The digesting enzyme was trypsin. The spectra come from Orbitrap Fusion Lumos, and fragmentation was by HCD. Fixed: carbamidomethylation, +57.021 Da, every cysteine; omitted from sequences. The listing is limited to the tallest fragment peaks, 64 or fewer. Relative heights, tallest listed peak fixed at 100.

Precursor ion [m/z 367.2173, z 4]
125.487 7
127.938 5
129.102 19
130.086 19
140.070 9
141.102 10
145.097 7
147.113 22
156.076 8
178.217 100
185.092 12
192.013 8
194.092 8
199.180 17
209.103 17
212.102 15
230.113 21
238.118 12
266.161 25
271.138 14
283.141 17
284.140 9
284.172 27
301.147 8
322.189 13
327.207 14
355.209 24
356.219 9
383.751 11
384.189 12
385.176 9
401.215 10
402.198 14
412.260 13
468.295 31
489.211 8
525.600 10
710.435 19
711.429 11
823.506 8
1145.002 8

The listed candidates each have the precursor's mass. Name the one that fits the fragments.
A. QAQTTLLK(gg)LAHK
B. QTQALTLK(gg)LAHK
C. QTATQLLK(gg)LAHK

C, that is, QTATQLLK(gg)LAHK. Ion matches (b and y): 7 for A, 8 for B and 10 for C.

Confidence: 99%
Peaks accounted for:
129.102 → y1-H2O
130.086 → y1-NH3
147.113 → y1
209.103 → int. AH
212.102 → b2-H2O
230.113 → b2
266.161 → y2-H2O
283.141 → b3-H2O
284.172 → y2
301.147 → b3
322.189 → int. LAH
355.209 → y3
384.189 → b4-H2O
385.176 → b4-NH3
402.198 → b4
412.260 → y6++
468.295 → y4
710.435 → y5
823.506 → y6